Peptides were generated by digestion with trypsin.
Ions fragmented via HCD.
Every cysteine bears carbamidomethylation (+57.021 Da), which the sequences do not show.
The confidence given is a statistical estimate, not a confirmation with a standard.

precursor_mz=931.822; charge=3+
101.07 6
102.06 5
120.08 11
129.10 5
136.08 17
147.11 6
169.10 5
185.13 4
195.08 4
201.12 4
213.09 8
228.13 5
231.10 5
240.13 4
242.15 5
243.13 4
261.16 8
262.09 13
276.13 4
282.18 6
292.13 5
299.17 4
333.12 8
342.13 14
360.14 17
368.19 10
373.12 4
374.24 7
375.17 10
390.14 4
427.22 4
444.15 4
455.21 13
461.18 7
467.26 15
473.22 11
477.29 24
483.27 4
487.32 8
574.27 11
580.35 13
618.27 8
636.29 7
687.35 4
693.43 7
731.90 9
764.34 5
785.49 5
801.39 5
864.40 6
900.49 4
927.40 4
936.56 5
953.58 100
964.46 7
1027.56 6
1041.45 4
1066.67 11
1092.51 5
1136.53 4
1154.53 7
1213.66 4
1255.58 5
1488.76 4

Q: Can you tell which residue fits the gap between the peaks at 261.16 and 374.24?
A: Gap of 113.08 observed, consistent with residue mass 113.08 for leucine or isoleucine (L/I).

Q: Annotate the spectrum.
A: 101.07 -> imm Q, 102.06 -> a1, 129.10 -> y1-H2O, 136.08 -> imm Y, 147.11 -> y1, 169.10 -> PA internal, 185.13 -> AI internal, 213.09 -> b2-H2O, 228.13 -> NI internal, 231.10 -> b2, 240.13 -> PAA internal, 242.15 -> LQ internal, 243.13 -> EL internal, 261.16 -> y2, 262.09 -> M(+15.99)N internal, 282.18 -> AIP internal, 292.13 -> YQ internal, 299.17 -> NAI internal, 333.12 -> M(+15.99)NA internal, 342.13 -> b3-H2O, 360.14 -> b3, 368.19 -> PAAQ internal, 374.24 -> y3, 390.14 -> QM(+15.99)N internal, 455.21 -> b4-H2O, 461.18 -> QM(+15.99)NA internal, 467.26 -> PAAQV internal, 473.22 -> b4, 477.29 -> y9++, 487.32 -> y4, 580.35 -> PAAQVI internal, 618.27 -> b5-H2O, 636.29 -> b5, 764.34 -> b6, 785.49 -> y7, 936.56 -> y9-NH3, 953.58 -> y9, 1041.45 -> b8, 1066.67 -> y10, 1136.53 -> b9-H2O, 1154.53 -> b9

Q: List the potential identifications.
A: ETELYQYNILQM(+15.99)NAIPAAQVILNK - 0.99

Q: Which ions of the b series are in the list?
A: b2, b3, b4, b5, b6, b8 and b9.